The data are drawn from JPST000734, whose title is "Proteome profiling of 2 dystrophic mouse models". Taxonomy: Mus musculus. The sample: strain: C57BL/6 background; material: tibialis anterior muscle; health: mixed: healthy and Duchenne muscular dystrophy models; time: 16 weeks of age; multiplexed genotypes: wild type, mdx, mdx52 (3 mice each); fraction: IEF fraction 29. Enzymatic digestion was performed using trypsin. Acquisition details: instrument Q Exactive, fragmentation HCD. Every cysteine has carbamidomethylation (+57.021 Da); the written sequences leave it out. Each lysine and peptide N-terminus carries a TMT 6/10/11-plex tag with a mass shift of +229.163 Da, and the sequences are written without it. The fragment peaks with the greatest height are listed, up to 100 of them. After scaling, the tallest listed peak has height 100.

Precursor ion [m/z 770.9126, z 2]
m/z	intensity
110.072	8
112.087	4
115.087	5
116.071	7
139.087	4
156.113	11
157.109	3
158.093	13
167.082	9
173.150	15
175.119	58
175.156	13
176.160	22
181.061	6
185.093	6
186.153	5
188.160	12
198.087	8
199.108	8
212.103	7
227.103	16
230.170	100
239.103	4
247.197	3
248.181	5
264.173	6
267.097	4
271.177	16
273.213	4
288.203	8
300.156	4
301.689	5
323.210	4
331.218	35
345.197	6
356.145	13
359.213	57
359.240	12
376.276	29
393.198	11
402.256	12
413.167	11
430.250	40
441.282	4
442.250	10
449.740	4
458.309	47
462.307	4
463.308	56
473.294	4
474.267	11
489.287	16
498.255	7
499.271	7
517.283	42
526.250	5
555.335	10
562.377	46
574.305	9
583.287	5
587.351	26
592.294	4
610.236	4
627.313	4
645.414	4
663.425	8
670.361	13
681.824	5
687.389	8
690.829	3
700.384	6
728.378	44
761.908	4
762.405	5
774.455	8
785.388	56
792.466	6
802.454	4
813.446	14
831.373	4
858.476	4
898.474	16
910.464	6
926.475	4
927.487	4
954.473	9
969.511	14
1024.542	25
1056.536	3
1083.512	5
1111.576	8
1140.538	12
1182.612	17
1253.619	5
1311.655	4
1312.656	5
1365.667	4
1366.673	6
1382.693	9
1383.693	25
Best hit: EASPNPEEGIIR (prob. 0.99)
Theoretical neutral mass: 1539.8096 Da | Share of listed intensity explained: 55% | Backbone bonds with an ion: 10 of 11 | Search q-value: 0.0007 | Measured neutral mass: 1539.811 Da | Order taken from the database: P6-E7
Ions assigned:
175.119 → y1
288.203 → y2
458.309 → y4
587.351 → y5
813.446 → y7
927.487 → y8
1024.542 → y9
1111.576 → y10
1182.612 → y11
359.213 → b1
430.250 → b2
517.283 → b3
728.378 → b5
954.473 → b7
1083.512 → b8
1140.538 → b9
1253.619 → b10
157.109 → y1-H2O
158.093 → y1-NH3
271.177 → y2-NH3
441.282 → y4-NH3
910.464 → y8-NH3
499.271 → b3-H2O
331.218 → a1
402.256 → a2
489.287 → a3
700.384 → a5
926.475 → a7
761.908 → prec-H2O(2+)
762.405 → prec-NH3(2+)
167.082 → int SP-H2O
185.093 → int SP
199.108 → int PE-CO
212.103 → int PN
227.103 → int PE
300.156 → int EGI
356.145 → int PEE
413.167 → int PEEG
526.250 → int PEEGI
112.087 → imm R-NH3
230.170 → tag ion